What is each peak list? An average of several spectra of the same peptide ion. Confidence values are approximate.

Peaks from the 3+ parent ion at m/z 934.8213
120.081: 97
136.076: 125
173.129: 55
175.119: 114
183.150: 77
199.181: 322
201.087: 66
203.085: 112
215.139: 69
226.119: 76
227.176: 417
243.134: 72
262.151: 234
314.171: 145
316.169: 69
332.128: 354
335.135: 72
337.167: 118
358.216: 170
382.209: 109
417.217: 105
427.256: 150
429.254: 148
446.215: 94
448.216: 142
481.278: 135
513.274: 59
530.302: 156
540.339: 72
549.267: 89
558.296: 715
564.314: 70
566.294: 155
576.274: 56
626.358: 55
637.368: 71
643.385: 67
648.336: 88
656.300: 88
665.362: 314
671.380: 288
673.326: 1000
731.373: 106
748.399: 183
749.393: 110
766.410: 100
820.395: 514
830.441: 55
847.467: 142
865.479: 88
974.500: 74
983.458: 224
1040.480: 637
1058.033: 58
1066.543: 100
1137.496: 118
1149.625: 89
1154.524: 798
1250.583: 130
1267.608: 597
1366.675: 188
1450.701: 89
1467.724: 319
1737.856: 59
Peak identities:
- 175.119: y1 +R
- 262.151: y2 +S
- 448.216: y4 +GE
- 576.274: y5 +Q
- 673.326: y6 +P
- 337.167: y6²⁺
- 820.395: y7 +F
- 983.458: y8 +Y
- 1040.480: y9 +G
- 1154.524: y10 +N
- 1267.608: y11 +I
- 1366.675: y12 +V
- 1467.724: y13 +T
- 1737.856: y16 +GNV
- 974.500: y18²⁺ +PL
- 1066.543: y20²⁺ +PS
- 227.176: b2 +II
- 358.216: b3 +M
- 429.254: b4 +A
- 558.296: b5 +E
- 671.380: b6 +I
- 656.300: y6-NH3
- 1137.496: y10-NH3
- 1250.583: y11-NH3
- 1450.701: y13-NH3
- 1058.033: y20-NH3²⁺
- 199.181: a2
- 530.302: a5
- 643.385: a6
- 201.087: int. AE
- 203.085: int. MA
- 215.139: int. EI-CO
- 226.119: int. PQ
- 243.134: int. EI
- 314.171: int. AEI
- 316.169: int. IMA
- 332.128: int. MAE
- 335.135: int. NGY
- 382.209: int. PLGN
- 481.278: int. PLGNV
- 566.294: int. PSPLGN
- 120.081: immonium F
- 136.076: immonium Y
Proposed sequence: IIMAEIPSPLGNVTVINGYFPQGESR, probability 99%
Modified residues: none
Chemical formula: C126H200N32O38S
Monoisotopic mass: 2801.4422 Da
Matched intensity: 82%
Backbone bonds with an ion: 19 of 25

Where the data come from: Material from Escherichia coli was analysed. Fragmentation = HCD.